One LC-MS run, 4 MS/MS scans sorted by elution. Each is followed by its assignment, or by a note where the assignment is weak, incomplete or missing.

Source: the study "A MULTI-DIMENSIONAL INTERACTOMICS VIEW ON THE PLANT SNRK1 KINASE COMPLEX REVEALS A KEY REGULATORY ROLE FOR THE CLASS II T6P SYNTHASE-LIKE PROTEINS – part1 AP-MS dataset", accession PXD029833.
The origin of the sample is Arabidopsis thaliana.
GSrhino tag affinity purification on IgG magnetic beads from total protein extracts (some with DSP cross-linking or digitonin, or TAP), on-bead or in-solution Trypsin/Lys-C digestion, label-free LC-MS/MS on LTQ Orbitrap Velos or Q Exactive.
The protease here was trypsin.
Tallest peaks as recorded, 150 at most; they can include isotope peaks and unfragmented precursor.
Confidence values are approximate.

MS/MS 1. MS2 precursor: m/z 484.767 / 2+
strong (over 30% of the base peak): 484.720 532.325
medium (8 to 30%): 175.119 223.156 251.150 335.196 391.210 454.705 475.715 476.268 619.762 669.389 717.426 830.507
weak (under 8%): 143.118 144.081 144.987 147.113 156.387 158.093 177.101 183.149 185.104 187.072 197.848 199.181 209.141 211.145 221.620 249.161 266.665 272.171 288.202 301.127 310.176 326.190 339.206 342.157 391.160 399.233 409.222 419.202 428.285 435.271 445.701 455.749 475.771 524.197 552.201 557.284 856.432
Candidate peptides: unknown

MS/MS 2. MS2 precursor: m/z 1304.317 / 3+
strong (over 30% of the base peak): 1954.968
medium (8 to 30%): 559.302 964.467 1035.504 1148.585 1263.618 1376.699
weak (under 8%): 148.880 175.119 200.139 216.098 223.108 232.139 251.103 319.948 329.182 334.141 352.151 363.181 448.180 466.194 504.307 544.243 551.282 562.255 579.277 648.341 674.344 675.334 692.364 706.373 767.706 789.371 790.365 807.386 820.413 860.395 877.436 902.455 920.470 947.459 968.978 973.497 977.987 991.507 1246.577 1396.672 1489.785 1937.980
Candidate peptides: unidentified

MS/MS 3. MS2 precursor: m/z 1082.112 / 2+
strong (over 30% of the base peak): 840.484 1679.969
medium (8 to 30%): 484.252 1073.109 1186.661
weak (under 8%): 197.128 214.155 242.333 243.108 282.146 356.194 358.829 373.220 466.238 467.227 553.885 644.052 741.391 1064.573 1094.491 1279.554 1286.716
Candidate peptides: unidentified

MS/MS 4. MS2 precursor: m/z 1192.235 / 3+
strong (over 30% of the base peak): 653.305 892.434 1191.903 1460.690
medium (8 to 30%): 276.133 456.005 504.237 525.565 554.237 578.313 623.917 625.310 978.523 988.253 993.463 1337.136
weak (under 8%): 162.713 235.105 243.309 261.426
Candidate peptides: unassigned